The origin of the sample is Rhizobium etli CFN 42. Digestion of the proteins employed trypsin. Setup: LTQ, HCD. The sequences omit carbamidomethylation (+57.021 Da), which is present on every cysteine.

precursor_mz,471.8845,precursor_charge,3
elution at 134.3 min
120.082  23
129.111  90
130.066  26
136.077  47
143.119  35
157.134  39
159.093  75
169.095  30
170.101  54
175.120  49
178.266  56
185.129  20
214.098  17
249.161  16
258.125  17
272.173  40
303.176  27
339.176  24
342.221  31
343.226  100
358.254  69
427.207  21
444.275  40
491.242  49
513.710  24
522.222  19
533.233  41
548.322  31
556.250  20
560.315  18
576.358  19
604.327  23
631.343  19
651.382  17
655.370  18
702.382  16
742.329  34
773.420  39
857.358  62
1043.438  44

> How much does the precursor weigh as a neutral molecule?
The expression (m/z − 1.00728) × 3 evaluates to 1412.632 Da.

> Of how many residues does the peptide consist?
The peptide has 10 residues.

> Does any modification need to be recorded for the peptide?
Negative.

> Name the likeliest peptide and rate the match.
LAWWDWEHDR
Confidence: 0.99

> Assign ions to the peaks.
* 157.134 = a2
* 159.093 = imm. W
* 175.120 = y1
* 185.129 = b2
* 427.207 = y3
* 513.710 = y7-NH3^2+
* 522.222 = y7^2+
* 556.250 = y4
* 742.329 = y5
* 857.358 = y6
* 1043.438 = y7

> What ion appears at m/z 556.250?
The signal at m/z 556.250 corresponds to y4, namely the last 4 residues (EHDR), charge 1+.

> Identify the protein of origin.
Probable acetyltransferase protein (RHE_CH00161, Q2KDV0), residues 174 to 183.